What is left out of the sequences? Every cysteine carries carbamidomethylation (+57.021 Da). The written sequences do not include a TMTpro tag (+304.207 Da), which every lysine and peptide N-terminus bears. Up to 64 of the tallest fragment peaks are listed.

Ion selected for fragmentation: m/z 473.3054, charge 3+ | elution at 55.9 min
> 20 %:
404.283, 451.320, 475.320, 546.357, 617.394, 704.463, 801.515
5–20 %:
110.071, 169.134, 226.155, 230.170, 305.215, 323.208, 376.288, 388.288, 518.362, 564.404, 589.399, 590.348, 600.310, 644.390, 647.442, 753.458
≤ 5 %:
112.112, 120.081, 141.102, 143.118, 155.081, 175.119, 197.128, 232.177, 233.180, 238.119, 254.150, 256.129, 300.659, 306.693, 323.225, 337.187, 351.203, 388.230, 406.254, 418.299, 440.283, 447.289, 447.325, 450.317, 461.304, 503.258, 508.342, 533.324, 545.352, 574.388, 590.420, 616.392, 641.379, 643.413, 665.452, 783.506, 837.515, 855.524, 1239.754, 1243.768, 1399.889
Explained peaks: y1 +K (451.320); y2 +L (564.404); y3 +T[Dehydrated] (647.442); y4 +G (704.463); y5 +P (801.515); b1 +V (404.283); b2 +A (475.320); b3 +A (546.357); b4 +A (617.394); y5-H2O (783.506); y6-NH3 (855.524); b6-H2O (753.458); a1 (376.288); a2 (447.325); a3 (518.362); a4 (589.399); int. PG (155.081); int. T[Dehydrated]L-CO (169.134); int. T[Dehydrated]L (197.128); int. PGT[Dehydrated] (238.119); int. GT[Dehydrated]L (254.150); int. PGT[Dehydrated]L (351.203); cleaved tag (305.215)
Assignment: VAAAPGT[Dehydrated]LK
Estimated probability: 55%

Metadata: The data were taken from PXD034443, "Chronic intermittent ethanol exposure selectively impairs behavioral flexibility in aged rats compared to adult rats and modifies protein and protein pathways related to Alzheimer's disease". The sample originates from Rattus norvegicus. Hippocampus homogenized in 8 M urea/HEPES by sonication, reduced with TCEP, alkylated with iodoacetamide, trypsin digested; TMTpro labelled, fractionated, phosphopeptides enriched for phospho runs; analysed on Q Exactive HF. Experimental condition: material: hippocampus; time: young adult (8 weeks old at start); tmt mix: ethanol gavage and water gavage rats; fraction: 12. The digest was prepared with trypsin. Acquisition was done on Q Exactive HF.